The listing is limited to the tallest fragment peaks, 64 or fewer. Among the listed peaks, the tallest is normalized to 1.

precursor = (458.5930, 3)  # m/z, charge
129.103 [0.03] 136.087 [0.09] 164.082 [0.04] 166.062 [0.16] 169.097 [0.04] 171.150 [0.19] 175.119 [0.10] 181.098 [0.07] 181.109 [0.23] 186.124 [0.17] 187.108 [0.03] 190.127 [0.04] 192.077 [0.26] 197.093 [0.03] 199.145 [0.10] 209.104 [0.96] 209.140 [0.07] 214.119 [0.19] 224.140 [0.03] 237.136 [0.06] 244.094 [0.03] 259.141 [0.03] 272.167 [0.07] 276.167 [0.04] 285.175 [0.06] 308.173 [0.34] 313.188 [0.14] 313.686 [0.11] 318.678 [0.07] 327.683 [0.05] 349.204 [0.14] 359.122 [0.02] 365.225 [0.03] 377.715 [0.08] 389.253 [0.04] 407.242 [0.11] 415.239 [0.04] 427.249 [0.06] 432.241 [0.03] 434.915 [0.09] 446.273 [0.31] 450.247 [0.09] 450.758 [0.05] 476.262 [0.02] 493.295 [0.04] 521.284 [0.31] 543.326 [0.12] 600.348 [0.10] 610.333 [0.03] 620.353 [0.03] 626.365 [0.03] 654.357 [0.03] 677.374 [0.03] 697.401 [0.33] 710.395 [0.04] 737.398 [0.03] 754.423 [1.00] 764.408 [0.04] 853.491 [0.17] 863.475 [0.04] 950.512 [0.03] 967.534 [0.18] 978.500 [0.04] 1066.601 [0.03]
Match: AHVVNVGAT[Dehydrated]PGLTR, 90%
Modified residues: dehydration on T9
Chemical formula: C60H100N20O17
Bond coverage: 13 of 13
Assignments: 175.12 -> y1 +R | 276.17 -> y2 +T | 389.25 -> y3 +L | 446.27 -> y4 +G | 543.33 -> y5 +P | 272.17 -> y5++ | 626.37 -> y6 +T[Dehydrated] | 313.69 -> y6++ | 697.40 -> y7 +A | 349.20 -> y7++ | 754.42 -> y8 +G | 377.72 -> y8++ | 853.49 -> y9 +V | 427.25 -> y9++ | 967.53 -> y10 +N | 1066.60 -> y11 +V | 434.92 -> y13+++ +HV | 209.10 -> b2 +AH | 308.17 -> b3 +V | 407.24 -> b4 +V | 521.28 -> b5 +N | 620.35 -> b6 +V | 677.37 -> b7 +G | 259.14 -> y2-NH3 | 186.12 -> y3-H2O++ | 737.40 -> y8-NH3 | 950.51 -> y10-NH3 | 181.11 -> a2 | 171.15 -> internal VV-CO | 181.10 -> internal T[Dehydrated]P | 199.15 -> internal VV | 209.14 -> internal HV-CO | 214.12 -> internal VN | 237.14 -> internal HV | 313.19 -> internal VVN | 450.25 -> internal HVVN

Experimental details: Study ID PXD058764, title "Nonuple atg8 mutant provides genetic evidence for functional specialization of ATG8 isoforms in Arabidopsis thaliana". Derived from Arabidopsis thaliana. Recorded for this sample: strain: Col-0; material: seedlings, 7-day-old; extract: streptavidin pull-down of biotinylated proteins, on-bead trypsin digest. The peptides result from digestion with trypsin. Instrument = Orbitrap Exploris 480; fragmentation = HCD.